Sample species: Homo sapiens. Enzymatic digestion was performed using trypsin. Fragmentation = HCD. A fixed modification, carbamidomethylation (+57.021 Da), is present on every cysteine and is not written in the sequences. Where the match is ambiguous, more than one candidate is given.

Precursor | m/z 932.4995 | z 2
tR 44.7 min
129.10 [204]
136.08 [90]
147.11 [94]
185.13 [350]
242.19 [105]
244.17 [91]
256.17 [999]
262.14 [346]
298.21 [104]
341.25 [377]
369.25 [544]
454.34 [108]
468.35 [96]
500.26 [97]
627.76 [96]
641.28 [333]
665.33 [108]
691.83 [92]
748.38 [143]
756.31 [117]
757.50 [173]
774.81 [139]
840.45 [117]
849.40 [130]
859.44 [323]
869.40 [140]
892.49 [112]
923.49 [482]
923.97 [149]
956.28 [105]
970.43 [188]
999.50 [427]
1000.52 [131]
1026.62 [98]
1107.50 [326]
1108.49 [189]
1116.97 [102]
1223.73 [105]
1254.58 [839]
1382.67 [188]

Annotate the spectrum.
147.11,y(1)+ +K
262.14,y(2)+ +D
641.28,y(5)+ +SYE
756.31,y(6)+ +D
869.40,y(7)+ +L
970.43,y(8)+ +T
1107.50,y(9)+ +H
1254.58,y(10)+ +F
1382.67,y(11)+ +K
691.83,y(11)++
748.38,y(12)++ +L
840.45,y(14)++ +AL
185.13,b(2)+ +LA
256.17,b(3)+ +A
369.25,b(4)+ +L
757.50,b(7)+ +LKF
1223.73,b(11)+
859.44,b(15)++
129.10,y(1)-H2O+
341.25,a(4)+
923.49,parent-H2O++
923.97,parent-NH3++
242.19,LK internal
298.21,ALL internal
136.08,Y immonium

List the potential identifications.
LAALLKFHTLDSYEDK [secure]

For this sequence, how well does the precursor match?
m/z (calc) = 932.4962; error = +3.6 ppm.